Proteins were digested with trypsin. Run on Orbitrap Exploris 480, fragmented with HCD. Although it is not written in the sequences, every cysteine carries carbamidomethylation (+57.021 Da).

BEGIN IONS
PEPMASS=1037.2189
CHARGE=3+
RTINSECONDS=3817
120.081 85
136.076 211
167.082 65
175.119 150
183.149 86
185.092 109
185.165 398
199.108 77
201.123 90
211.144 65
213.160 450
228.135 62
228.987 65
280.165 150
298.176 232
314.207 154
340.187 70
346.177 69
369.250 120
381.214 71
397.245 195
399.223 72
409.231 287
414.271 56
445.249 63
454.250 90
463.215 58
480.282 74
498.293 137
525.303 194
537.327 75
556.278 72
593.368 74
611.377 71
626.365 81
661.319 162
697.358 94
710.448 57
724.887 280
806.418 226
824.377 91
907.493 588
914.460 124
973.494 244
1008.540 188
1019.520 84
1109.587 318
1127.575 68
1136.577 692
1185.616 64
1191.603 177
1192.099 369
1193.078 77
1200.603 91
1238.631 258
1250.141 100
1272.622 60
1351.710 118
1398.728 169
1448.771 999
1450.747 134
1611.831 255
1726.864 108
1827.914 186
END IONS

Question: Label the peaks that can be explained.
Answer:
y1 +R 175.119
y3 +PH 409.231
y4 +K 537.327
y5 +C 697.358
y7 +PL 907.493
y7²⁺ 454.250
y8 +T 1008.540
y9 +T 1109.587
y10 +E 1238.631
y11 +I 1351.710
y12 +P 1448.771
y12²⁺ 724.887
y13 +Y 1611.831
y13²⁺ 806.418
y14 +D 1726.864
y15 +T 1827.914
y15²⁺ 914.460
y19²⁺ 1136.577
y20²⁺ +Q 1200.603
y21²⁺ +V 1250.141
y24²⁺ +PSL 1398.728
b2 +LV 213.160
b3 +T 314.207
b5 +PS 498.293
b6 +L 611.377
b7 +V 710.448
y19-H2O²⁺ 1127.575
y20-H2O²⁺ 1191.603
y20-NH3²⁺ 1192.099
b5-H2O 480.282
b6-H2O 593.368
a2 185.165
PS-H2O internal 167.082
PI-CO internal 183.149
PS internal 185.092
TP internal 199.108
VT internal 201.123
PI internal 211.144
VQ internal 228.135
VTP-H2O internal 280.165
VTP internal 298.176
PIE internal 340.187
PTF internal 346.177
PSLV internal 397.245
TPSL internal 399.223
PTFV internal 445.249
FVTD internal 463.215
PSLVQ internal 525.303
PTFVTD internal 661.319
immonium F 120.081
immonium Y 136.076

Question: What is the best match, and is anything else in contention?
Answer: LVTPSLVQPTFVTDYPIETTPLCKPHR
ID confidence: 0.99
Other contenders: none in contention

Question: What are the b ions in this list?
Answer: b2, b3, b5, b6 and b7.

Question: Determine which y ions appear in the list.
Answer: y1, y3, y4, y5, y7, y8, y9, y10, y11, y12, y13, y14, y15, y19, y20, y21 and y24.